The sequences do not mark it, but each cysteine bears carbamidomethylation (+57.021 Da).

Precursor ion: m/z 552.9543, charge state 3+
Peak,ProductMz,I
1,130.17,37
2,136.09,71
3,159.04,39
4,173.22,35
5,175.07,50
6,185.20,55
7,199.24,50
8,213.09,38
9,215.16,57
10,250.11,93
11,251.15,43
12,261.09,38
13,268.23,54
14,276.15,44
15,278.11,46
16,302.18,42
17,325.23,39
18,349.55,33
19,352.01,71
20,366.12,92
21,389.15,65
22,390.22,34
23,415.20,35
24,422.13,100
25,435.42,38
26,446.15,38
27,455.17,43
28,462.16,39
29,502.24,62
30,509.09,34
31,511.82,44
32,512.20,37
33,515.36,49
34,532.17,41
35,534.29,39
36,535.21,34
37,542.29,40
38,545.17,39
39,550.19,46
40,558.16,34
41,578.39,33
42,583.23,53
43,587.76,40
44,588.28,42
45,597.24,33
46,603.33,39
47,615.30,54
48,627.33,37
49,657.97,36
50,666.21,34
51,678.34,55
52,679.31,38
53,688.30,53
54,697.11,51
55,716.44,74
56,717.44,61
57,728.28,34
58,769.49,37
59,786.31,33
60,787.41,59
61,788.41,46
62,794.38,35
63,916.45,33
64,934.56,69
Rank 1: NYTSQEFATLLLEK (99%)
PTMs: none | Elemental formula: C75H117N17O25 | Calculated monoisotopic mass: 1655.8407 Da | Precursor mass error: +0.3 ppm | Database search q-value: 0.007 | Neutral mass: 1655.841 Da | Residues the ladder does not order: N1-Y2, T3-Q5, E13-K14
Matched peaks: 250.11 a2, 716.44 y6, 136.09 immonium Y, 934.56 y8, 389.15 y3, 502.24 y4, 787.41 y7, 615.30 y5, 278.11 b2, 276.15 y2, 532.17 y9^2, 578.39 b10^2

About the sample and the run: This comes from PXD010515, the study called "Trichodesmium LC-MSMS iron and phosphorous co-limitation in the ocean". Taxonomy: Trichodesmium erythraeum IMS101. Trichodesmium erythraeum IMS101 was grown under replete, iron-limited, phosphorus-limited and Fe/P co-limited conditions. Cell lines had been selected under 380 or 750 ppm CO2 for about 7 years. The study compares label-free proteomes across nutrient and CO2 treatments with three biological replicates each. Conditions of this sample: strain: IMS101. Proteolysis was carried out with trypsin. The spectra were recorded on Orbitrap Fusion. MS2 resolution: low (0.5 m/z tolerance).